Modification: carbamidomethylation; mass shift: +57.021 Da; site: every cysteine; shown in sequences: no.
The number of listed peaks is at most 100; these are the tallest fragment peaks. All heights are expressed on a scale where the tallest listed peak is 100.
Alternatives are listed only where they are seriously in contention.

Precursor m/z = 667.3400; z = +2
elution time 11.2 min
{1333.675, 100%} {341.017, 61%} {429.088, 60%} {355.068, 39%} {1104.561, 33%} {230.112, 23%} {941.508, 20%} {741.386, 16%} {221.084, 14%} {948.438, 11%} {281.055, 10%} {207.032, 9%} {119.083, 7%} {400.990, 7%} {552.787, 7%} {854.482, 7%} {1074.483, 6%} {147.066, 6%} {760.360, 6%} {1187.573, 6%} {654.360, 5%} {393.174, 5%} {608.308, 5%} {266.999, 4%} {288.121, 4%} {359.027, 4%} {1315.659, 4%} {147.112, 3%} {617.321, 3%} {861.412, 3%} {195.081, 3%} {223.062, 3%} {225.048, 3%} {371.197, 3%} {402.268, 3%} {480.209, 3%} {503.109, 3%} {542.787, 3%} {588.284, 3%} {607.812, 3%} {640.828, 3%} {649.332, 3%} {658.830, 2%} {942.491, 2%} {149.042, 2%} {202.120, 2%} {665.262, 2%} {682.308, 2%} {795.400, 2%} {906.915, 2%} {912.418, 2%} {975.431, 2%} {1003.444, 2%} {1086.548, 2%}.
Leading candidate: TQYSLSHDAALK
Assignment confidence: 0.99
Calculated monoisotopic mass: 1332.6674 Da | Error: -1.4 ppm | Matched intensity: 47% | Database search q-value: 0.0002 | Neutral mass: 1332.665 Da
Peak annotations: 1333.675: p, 1104.561: y10, 230.112: b2, 941.508: y9, 741.386: y7, 552.787: y10²⁺, 854.482: y8, 1074.483: b10, 1187.573: b11, 654.360: y6, 393.174: b3, 608.308: y11-NH3²⁺, 147.112: y1, 371.197: y7²⁺, 402.268: y4, 480.209: b4, 607.812: y11-H2O²⁺, 658.830: p-NH3²⁺, 202.120: a2, 1003.444: b9, 1086.548: y10-H2O

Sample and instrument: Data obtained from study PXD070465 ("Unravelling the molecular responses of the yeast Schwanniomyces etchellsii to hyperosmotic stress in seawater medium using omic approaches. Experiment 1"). The sample: organism: Schwanniomyces etchellsii; strain: CECT 11406; material: yeast cells. The proteins had been digested by trypsin. MS used: TripleTOF 6600+.